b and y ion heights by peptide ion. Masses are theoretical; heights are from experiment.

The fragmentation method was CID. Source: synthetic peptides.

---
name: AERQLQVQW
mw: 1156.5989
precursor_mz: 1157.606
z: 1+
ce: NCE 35
peaks:
  333.156: 1  # y2
  357.188: 6  # b3
  432.224: 1  # y3
  485.247: 6  # b4
  560.283: 1  # y4
  598.331: 6  # b5
  673.367: 1  # y5
  726.389: 15  # b6
  801.425: 1  # y6
  825.458: 16  # b7
  953.516: 47  # b8
  957.526: 100  # y7
  1086.569: 2  # y8

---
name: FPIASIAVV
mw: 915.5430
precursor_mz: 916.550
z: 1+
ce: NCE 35
peaks:
  288.192: 1  # y3
  358.213: 3  # b3
  401.276: 8  # y4
  429.250: 12  # b4
  488.308: 2  # y5
  516.282: 5  # b5
  559.345: 2  # y6
  629.366: 28  # b6
  672.429: 9  # y7
  700.403: 39  # b7
  769.482: 1  # y8
  799.471: 100  # b8

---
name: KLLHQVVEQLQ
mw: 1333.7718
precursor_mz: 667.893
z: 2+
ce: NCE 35
peaks:
  242.186: 4  # b2
  260.160: 11  # y2
  355.270: 3  # b3
  360.232: 1  # b6²⁺
  388.219: 3  # y3
  474.287: 2  # b8²⁺
  490.762: 1  # y8²⁺
  492.329: 6  # b4
  517.262: 4  # y4
  538.317: 25  # b9²⁺
  547.304: 5  # y9²⁺
  594.859: 100  # b10²⁺
  616.330: 11  # y5
  620.388: 9  # b5
  715.398: 4  # y6
  719.456: 10  # b6
  818.525: 19  # b7
  843.457: 5  # y7
  947.567: 13  # b8
  980.516: 7  # y8
  1075.626: 18  # b9
  1093.600: 7  # y9
  1188.710: 28  # b10
  1206.684: 3  # y10

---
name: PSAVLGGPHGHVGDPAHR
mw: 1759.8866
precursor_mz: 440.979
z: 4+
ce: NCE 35
peaks:
  175.119: 4  # y1
  185.092: 4  # b2
  192.111: 1  # y3²⁺
  199.103: 1  # y5³⁺
  218.110: 1  # y6³⁺
  240.638: 27  # y4²⁺
  251.133: 1  # y7³⁺
  256.129: 3  # b3
  296.819: 1  # y8³⁺
  298.151: 2  # y5²⁺
  312.178: 6  # y2
  326.662: 4  # y6²⁺
  337.510: 2  # b11³⁺
  355.198: 6  # b4
  361.513: 2  # y10³⁺
  370.533: 3  # b12³⁺
  376.196: 10  # y7²⁺
  383.215: 10  # y3
  389.540: 7  # b13³⁺
  408.722: 7  # b9²⁺
  412.871: 6  # y12³⁺
  427.883: 100  # b14³⁺
  431.878: 50  # y13³⁺
  444.725: 1  # y8²⁺
  460.234: 7  # b15³⁺
  468.282: 3  # b5
  469.573: 9  # y14³⁺
  473.236: 2  # y9²⁺
  480.268: 40  # y4
  483.913: 3  # b16³⁺
  502.596: 9  # y15³⁺
  505.762: 19  # b11²⁺
  525.303: 2  # b6
  526.275: 13  # y16³⁺
  529.599: 7  # b17³⁺
  555.285: 13  # y17³⁺
  555.296: 13  # b12²⁺
  582.325: 2  # b7
  590.292: 3  # y11²⁺
  595.295: 3  # y5
  618.803: 3  # y12²⁺
  641.320: 25  # b14²⁺
  647.313: 17  # y13²⁺
  652.316: 5  # y6
  679.377: 1  # b8
  703.855: 15  # y14²⁺
  725.365: 2  # b16²⁺
  751.385: 1  # y7
  753.390: 4  # y15²⁺
  816.436: 1  # b9
  832.424: 1  # y17²⁺
  873.458: 1  # b10
  888.443: 1  # y8
  945.465: 1  # y9
  1010.517: 1  # b11
  1166.607: 1  # b13

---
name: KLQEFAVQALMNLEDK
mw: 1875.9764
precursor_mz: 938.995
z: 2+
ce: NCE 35
peaks:
  262.140: 2  # y2
  370.245: 7  # b3
  391.182: 9  # y3
  467.239: 7  # y8²⁺
  499.287: 16  # b4
  504.266: 11  # y4
  508.282: 12  # b9²⁺
  531.268: 10  # y9²⁺
  564.824: 7  # b10²⁺
  580.803: 6  # y10²⁺
  616.321: 6  # y11²⁺
  618.309: 38  # y5
  630.344: 8  # b11²⁺
  646.356: 30  # b5
  687.366: 9  # b12²⁺
  717.393: 35  # b6
  743.908: 12  # b13²⁺
  749.350: 93  # y6
  754.377: 10  # y13²⁺
  808.429: 15  # b14²⁺
  816.461: 73  # b7
  818.406: 16  # y14²⁺
  862.434: 68  # y7
  874.948: 73  # y15²⁺
  933.471: 6  # y8
  944.520: 7  # b8
  1015.557: 45  # b9
  1061.530: 91  # y9
  1128.641: 62  # b10
  1160.598: 100  # y10
  1231.635: 69  # y11
  1259.682: 37  # b11
  1373.725: 23  # b12
  1378.703: 61  # y12
  1486.809: 28  # b13
  1507.746: 44  # y13
  1615.851: 33  # b14
  1635.805: 20  # y14
  1730.878: 35  # b15
  1748.889: 14  # y15

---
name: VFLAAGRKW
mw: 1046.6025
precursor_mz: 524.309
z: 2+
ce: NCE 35
peaks:
  205.097: 7  # y1
  247.144: 50  # b2
  309.180: 6  # y5²⁺
  333.192: 4  # y2
  344.698: 11  # y6²⁺
  358.216: 1  # b7²⁺
  360.228: 26  # b3
  401.240: 100  # y7²⁺
  422.264: 4  # b8²⁺
  431.265: 33  # b4
  474.774: 39  # y8²⁺
  489.293: 2  # y3
  502.302: 8  # b5
  546.315: 38  # y4
  559.324: 1  # b6
  617.352: 58  # y5
  688.389: 79  # y6
  715.425: 6  # b7
  801.473: 57  # y7
  843.520: 18  # b8
  948.541: 1  # y8

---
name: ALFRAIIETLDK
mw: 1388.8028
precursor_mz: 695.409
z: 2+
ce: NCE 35
peaks:
  262.140: 29  # y2
  332.197: 1  # b3
  375.224: 13  # y3
  393.255: 1  # b7²⁺
  416.245: 1  # y7²⁺
  457.777: 3  # b8²⁺
  476.271: 51  # y4
  488.298: 11  # b4
  508.300: 4  # b9²⁺
  529.814: 2  # y9²⁺
  559.335: 12  # b5
  603.348: 16  # y10²⁺
  605.314: 25  # y5
  622.356: 3  # b11²⁺
  659.890: 6  # y11²⁺
  672.419: 48  # b6
  718.398: 22  # y6
  785.503: 60  # b7
  831.482: 9  # y7
  902.519: 16  # y8
  914.546: 100  # b8
  1015.594: 38  # b9
  1058.620: 3  # y9
  1128.678: 72  # b10
  1205.689: 3  # y10
  1243.704: 89  # b11

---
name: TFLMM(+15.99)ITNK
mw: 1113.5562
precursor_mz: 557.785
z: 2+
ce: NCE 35
peaks:
  249.123: 32  # b2
  261.156: 7  # y2
  311.665: 1  # y5²⁺
  362.203: 26  # y3
  362.207: 26  # b3
  377.185: 1  # y6²⁺
  433.727: 21  # y7²⁺
  475.287: 8  # y4
  493.248: 4  # b4
  507.262: 4  # y8²⁺
  622.323: 17  # y5
  640.283: 4  # b5
  753.363: 54  # y6
  753.367: 54  # b6
  854.415: 8  # b7
  866.447: 100  # y7
  968.458: 4  # b8
  1013.516: 1  # y8